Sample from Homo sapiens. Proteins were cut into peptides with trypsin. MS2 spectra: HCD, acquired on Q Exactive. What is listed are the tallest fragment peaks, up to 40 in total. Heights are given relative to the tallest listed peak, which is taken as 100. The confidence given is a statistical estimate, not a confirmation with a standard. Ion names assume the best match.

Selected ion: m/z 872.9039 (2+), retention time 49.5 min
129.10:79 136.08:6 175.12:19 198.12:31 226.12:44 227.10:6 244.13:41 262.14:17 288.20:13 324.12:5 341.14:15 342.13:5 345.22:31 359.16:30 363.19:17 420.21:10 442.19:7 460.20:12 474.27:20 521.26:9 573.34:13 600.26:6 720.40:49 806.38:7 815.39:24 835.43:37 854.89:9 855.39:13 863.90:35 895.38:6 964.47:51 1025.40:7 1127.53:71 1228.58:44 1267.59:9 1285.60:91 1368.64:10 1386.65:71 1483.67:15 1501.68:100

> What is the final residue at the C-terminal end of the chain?
Arginine, written R.

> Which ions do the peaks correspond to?
* 175.12 = y1 +R
* 288.20 = y2 +L
* 345.22 = y3 +G
* 474.27 = y4 +E
* 573.34 = y5 +V
* 720.40 = y6 +F
* 835.43 = y7 +D
* 964.47 = y8 +E
* 1127.53 = y9 +Y
* 1228.58 = y10 +T
* 1285.60 = y11 +G
* 1386.65 = y12 +T
* 1501.68 = y13 +D
* 815.39 = y14^2 +K
* 244.13 = b2 +N(+0.98)K
* 359.16 = b3 +D
* 460.20 = b4 +T
* 1025.40 = b9
* 1267.59 = y11-18
* 1368.64 = y12-18
* 1483.67 = y13-18
* 806.38 = y14-18^2
* 226.12 = b2-18
* 227.10 = b2-17
* 341.14 = b3-18
* 342.13 = b3-17
* 442.19 = b4-18
* 600.26 = b6-18
* 863.90 = precursor-18^2
* 136.08 = Y immonium

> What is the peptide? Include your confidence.
#1 N(+0.98)KDTGTYEDFVEGLR, probability 95%